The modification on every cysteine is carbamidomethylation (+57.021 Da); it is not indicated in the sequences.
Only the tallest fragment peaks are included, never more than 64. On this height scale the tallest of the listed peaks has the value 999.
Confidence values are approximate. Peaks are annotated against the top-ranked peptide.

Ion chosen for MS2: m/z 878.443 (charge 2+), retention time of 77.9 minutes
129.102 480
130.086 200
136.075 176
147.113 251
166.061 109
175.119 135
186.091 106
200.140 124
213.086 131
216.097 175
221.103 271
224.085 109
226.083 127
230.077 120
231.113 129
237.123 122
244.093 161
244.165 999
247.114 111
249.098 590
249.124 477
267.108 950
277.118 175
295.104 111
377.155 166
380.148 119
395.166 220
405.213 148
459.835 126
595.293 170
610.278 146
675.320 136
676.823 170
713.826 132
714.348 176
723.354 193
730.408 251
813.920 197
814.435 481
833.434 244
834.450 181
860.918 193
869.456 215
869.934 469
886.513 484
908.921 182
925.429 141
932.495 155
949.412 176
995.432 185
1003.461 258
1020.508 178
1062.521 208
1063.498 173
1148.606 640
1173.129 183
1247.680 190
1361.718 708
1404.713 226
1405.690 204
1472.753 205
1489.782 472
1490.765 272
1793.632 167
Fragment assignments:
147.113 y1
730.408 y6
886.513 y7
1148.606 y9
1247.680 y10
1361.718 y11
1489.782 y12
813.920 y13++
267.108 b2
395.166 b3
675.320 b11++
129.102 y1-H2O
130.086 y1-NH3
1472.753 y12-NH3
249.098 b2-H2O
377.155 b3-H2O
869.934 parent-NH3++
Matches:
1. EHQNVFDRPPELFK: confident, 99%
Elemental formula: C80H118N22O23 | Cleavages seen: 9 of 13 | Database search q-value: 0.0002 | Protein match: CYP20A (MEDL_27626, A0A8S3RXN7) | Taxon: Mytilus edulis | Residues the ladder does not order: F6-D7, P9-E11, L12-F13

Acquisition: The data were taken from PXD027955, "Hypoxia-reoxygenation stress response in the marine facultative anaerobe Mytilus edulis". The material is from Mytilus edulis. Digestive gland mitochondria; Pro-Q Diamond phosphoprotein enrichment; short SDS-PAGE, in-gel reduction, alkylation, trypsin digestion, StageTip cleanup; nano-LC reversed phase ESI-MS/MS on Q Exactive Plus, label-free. Protein cleavage by trypsin.